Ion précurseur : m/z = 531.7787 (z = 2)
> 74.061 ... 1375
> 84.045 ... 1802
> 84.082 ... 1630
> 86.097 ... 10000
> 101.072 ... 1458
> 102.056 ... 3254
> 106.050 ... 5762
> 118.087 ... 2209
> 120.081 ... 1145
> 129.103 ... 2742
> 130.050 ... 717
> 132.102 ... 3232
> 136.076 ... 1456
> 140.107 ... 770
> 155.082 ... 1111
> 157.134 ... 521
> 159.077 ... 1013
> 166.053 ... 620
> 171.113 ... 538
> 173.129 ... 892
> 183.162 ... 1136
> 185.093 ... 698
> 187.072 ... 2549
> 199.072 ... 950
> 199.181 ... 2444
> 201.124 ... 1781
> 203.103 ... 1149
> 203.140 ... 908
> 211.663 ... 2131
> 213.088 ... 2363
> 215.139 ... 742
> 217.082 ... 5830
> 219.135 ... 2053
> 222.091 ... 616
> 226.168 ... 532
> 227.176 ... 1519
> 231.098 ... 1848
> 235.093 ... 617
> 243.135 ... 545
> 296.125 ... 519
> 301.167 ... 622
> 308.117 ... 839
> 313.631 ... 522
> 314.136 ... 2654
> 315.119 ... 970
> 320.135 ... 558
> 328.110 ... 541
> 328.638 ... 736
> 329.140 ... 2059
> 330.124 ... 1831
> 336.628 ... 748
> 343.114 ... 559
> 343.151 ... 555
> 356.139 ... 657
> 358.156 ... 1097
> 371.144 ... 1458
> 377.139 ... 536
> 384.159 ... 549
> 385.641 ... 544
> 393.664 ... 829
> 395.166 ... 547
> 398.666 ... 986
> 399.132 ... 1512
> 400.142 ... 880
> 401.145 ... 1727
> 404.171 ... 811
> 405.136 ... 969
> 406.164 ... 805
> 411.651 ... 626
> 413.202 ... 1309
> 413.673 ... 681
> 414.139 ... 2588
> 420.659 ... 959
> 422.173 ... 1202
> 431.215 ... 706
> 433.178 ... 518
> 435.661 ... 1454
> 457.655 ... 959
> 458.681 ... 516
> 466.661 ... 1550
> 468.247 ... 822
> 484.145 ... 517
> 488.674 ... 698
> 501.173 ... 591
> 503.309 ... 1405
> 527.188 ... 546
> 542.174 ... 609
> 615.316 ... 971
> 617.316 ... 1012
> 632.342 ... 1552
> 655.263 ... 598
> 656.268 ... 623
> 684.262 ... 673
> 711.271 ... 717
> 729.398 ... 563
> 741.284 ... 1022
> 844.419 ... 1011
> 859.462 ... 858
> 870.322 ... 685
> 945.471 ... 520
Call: KLDFQPDTV
ID confidence: 98%
Other candidates: none in contention
Modifications: none
Precursor mass error: +3.3 ppm
Bond coverage: 4 of 8
Ions assigned: imm. L/I 86.097; y1 118.087; y2 219.135; imm. Q-NH3 84.045; y2-H2O 201.124; imm. K-NH3 84.082; b5 632.342; imm. Q 101.072; imm. T 74.061; y4-H2O 413.202; imm. F 120.081; b7 844.419; b5-NH3 615.316; y4 431.215; b6 729.398; b8 945.471

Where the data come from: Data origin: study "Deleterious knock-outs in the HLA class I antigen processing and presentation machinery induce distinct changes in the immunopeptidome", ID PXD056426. Species of origin: Homo sapiens. Conditions of this sample: strain: HAP1; material: cultured cells; extract: HLA class I immunopeptides (W6/32 immunoprecipitation). The peptides were not produced by a protease digestion step. Acquisition details: instrument Q Exactive HF, fragmentation HCD.